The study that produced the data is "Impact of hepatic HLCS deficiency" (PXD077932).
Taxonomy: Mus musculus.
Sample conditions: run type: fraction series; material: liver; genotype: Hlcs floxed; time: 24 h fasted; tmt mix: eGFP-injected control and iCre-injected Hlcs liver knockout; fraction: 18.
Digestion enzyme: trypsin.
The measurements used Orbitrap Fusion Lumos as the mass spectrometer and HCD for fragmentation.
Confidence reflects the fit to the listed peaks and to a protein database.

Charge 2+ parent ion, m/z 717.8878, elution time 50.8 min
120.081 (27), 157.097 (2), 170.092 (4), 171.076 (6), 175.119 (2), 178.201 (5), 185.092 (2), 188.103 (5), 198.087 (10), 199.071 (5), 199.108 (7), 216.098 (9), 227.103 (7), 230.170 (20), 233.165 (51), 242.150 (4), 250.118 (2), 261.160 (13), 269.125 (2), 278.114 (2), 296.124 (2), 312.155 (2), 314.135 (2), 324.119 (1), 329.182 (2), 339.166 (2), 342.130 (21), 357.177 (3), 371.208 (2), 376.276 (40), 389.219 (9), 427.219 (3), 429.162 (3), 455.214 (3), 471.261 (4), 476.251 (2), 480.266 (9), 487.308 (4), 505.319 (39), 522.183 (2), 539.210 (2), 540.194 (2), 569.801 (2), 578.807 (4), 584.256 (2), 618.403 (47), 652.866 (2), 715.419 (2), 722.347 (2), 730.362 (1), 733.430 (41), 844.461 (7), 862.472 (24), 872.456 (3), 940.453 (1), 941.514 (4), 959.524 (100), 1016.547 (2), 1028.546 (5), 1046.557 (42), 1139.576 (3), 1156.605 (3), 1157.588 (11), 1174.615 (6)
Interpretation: FIQSPEDLEK[TMT6plex] [0.99]
Formula: C62[13C]4H104N13[15N]O21
Monoisotopic mass: 1433.7605 Da
Precursor error: +0.4 ppm
Intensity explained: 91%
Bond coverage: 8 of 9
Neutral mass: 1433.761 Da
Residues the ladder does not order: F1-I2
Assigned peaks:
imm. F: 120.081
internal-SP-CO: 157.097
internal-SP: 185.092
internal-QS-CO: 188.103
internal-QS-H2O: 198.087
internal-PE-CO: 199.108
internal-QS: 216.098
internal-PE: 227.103
cleaved tag: 230.170
a2: 233.165
internal-IQ: 242.150
b2: 261.160
internal-SPE-H2O: 296.124
internal-SPE: 314.135
internal-PED-H2O: 324.119
internal-IQS: 329.182
internal-PED: 342.130
b3-H2O: 371.208
y1: 376.276
b3: 389.219
internal-SPED: 429.162
internal-PEDL: 455.214
y6-H2O^2+: 471.261
b4: 476.251
y6^2+: 480.266
y2-H2O: 487.308
y2: 505.319
y8-H2O^2+: 578.807
internal-PEDLE: 584.256
y3: 618.403
y4-H2O: 715.419
y4: 733.430
y5-H2O: 844.461
y5: 862.472
y6-H2O: 941.514
y6: 959.524
y7-H2O: 1028.546
y7: 1046.557
y8-H2O: 1156.605
y8-NH3: 1157.588
y8: 1174.615